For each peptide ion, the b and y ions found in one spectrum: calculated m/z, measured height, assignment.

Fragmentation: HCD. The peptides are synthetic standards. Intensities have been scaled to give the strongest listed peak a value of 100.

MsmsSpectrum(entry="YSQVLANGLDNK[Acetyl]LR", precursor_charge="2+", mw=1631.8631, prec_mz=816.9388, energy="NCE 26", peakList=[
    (175.119, 10, "y1"),
    (251.103, 3, "b2"),
    (288.203, 7, "y2"),
    (379.161, 36, "b3"),
    (458.309, 4, "y3"),
    (478.230, 33, "b4"),
    (572.352, 15, "y4"),
    (578.328, 2, "y10^2"),
    (591.314, 15, "b5"),
    (627.862, 2, "y11^2"),
    (662.351, 10, "b6"),
    (687.378, 21, "y5"),
    (691.891, 7, "y12^2"),
    (735.407, 1, "y13^2"),
    (776.394, 4, "b7"),
    (800.462, 10, "y6"),
    (833.415, 2, "b8"),
    (857.484, 47, "y7"),
    (946.499, 1, "b9"),
    (971.527, 69, "y8"),
    (1042.564, 100, "y9"),
    (1061.526, 4, "b10"),
    (1155.648, 76, "y10"),
    (1254.716, 22, "y11"),
    (1345.675, 1, "b12"),
    (1382.775, 2, "y12")
])

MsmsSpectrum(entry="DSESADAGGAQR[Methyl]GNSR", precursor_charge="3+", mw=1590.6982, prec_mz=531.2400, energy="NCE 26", peakList=[
    (203.066, 8, "b2"),
    (332.109, 5, "b3"),
    (419.141, 3, "b4"),
    (430.228, 3, "y8^2"),
    (458.739, 20, "y9^2"),
    (494.258, 23, "y10^2"),
    (551.771, 48, "y11^2"),
    (587.290, 44, "y12^2"),
    (630.806, 100, "y13^2"),
    (695.327, 31, "y14^2")
])

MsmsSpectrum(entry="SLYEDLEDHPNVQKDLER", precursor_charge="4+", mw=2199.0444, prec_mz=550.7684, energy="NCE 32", peakList=[
    (175.119, 9, "y1"),
    (201.123, 41, "b2"),
    (304.162, 2, "y2"),
    (330.687, 3, "y5^2"),
    (364.187, 3, "b3"),
    (417.246, 15, "y3"),
    (444.251, 2, "y7^2"),
    (450.897, 2, "y11^3"),
    (493.229, 3, "b4"),
    (493.911, 2, "y12^3"),
    (501.272, 3, "y8^2"),
    (531.606, 8, "y13^3"),
    (532.273, 21, "y4"),
    (549.799, 34, "y9^2"),
    (569.948, 18, "y14^3"),
    (612.962, 8, "y15^3"),
    (618.328, 37, "y10^2"),
    (660.367, 16, "y5"),
    (667.317, 24, "y16^3"),
    (675.842, 19, "y11^2"),
    (740.363, 28, "y12^2"),
    (788.426, 13, "y6"),
    (796.905, 33, "y13^2"),
    (854.418, 100, "y14^2"),
    (887.495, 4, "y7"),
    (918.940, 38, "y15^2"),
    (1001.537, 5, "y8"),
    (1098.590, 32, "y9")
])

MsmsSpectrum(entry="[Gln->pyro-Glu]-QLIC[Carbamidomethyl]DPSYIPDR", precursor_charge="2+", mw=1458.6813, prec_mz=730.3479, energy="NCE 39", peakList=[
    (175.119, 57, "y1"),
    (225.123, 6, "b2"),
    (290.146, 5, "y2"),
    (338.207, 13, "b3"),
    (387.199, 100, "y3"),
    (424.219, 3, "y7^2"),
    (498.238, 2, "b4"),
    (500.283, 29, "y4"),
    (613.265, 4, "b5"),
    (663.346, 12, "y5"),
    (750.378, 16, "y6"),
    (847.431, 100, "y7"),
    (962.458, 5, "y8"),
    (1122.488, 6, "y9")
])

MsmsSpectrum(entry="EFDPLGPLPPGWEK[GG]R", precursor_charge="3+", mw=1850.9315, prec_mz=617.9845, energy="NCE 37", peakList=[
    (175.119, 7, "y1"),
    (277.118, 2, "b2"),
    (392.145, 4, "b3"),
    (417.257, 16, "y2"),
    (443.730, 38, "y6^2"),
    (489.198, 2, "b4"),
    (492.257, 82, "y7^2"),
    (546.299, 8, "y3"),
    (602.282, 3, "b5"),
    (625.836, 1, "y10^2"),
    (659.304, 24, "b6"),
    (730.904, 1, "y12^2"),
    (732.379, 10, "y4"),
    (756.356, 5, "b7"),
    (789.400, 33, "y5"),
    (869.440, 12, "b8"),
    (886.453, 100, "y6"),
    (966.493, 7, "b9"),
    (983.506, 64, "y7"),
    (1096.590, 4, "y8"),
    (1193.643, 5, "y9"),
    (1250.664, 8, "y10"),
    (1363.748, 1, "y11")
])

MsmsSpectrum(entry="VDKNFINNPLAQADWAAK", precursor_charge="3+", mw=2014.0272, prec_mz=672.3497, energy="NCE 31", peakList=[
    (147.113, 15, "y1"),
    (159.094, 6, "imm(W)"),
    (215.103, 8, "b2"),
    (218.150, 12, "y2"),
    (289.187, 11, "y3"),
    (343.198, 5, "b3"),
    (395.198, 3, "y7^2"),
    (416.222, 4, "b7^2"),
    (430.717, 1, "y8^2"),
    (457.241, 7, "b4"),
    (473.243, 22, "b8^2"),
    (475.266, 24, "y4"),
    (521.769, 10, "b9^2"),
    (535.785, 36, "y10^2"),
    (578.311, 2, "b10^2"),
    (590.293, 16, "y5"),
    (592.807, 2, "y11^2"),
    (604.309, 11, "b5"),
    (661.330, 35, "y6"),
    (713.378, 1, "b13^2"),
    (717.393, 10, "b6"),
    (789.389, 36, "y7"),
    (831.436, 11, "b7"),
    (860.426, 100, "y8"),
    (900.973, 2, "y16^2"),
    (945.479, 25, "b8"),
    (973.510, 14, "y9"),
    (1070.563, 23, "y10"),
    (1184.606, 2, "y11")
])

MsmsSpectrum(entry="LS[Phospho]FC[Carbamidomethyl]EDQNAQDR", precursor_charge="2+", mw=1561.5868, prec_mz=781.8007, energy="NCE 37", peakList=[
    (175.119, 100, "y1"),
    (290.146, 21, "y2"),
    (418.204, 26, "y3"),
    (489.242, 40, "y4"),
    (603.284, 44, "y5"),
    (731.343, 72, "y6"),
    (846.370, 86, "y7"),
    (975.413, 88, "y8"),
    (1135.443, 64, "y9")
])

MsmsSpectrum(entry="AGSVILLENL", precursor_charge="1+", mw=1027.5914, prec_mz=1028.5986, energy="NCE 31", peakList=[
    (132.102, 2, "y1"),
    (216.098, 12, "b3"),
    (246.145, 15, "y2"),
    (315.166, 61, "b4"),
    (375.187, 8, "y3"),
    (428.250, 100, "b5"),
    (488.271, 8, "y4"),
    (541.334, 67, "b6"),
    (601.356, 7, "y5"),
    (654.419, 19, "b7"),
    (714.440, 3, "y6"),
    (783.461, 10, "b8")
])

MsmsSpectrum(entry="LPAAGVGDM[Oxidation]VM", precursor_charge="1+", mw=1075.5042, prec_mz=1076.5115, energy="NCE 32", peakList=[
    (211.144, 34, "b2"),
    (249.127, 8, "y2"),
    (282.181, 42, "b3"),
    (353.218, 39, "b4"),
    (396.162, 19, "y3"),
    (410.240, 58, "b5"),
    (509.308, 100, "b6"),
    (566.330, 20, "b7"),
    (667.279, 22, "y6"),
    (681.357, 80, "b8"),
    (724.300, 40, "y7"),
    (795.338, 30, "y8"),
    (828.392, 56, "b9"),
    (927.460, 37, "b10"),
    (963.427, 45, "y10")
])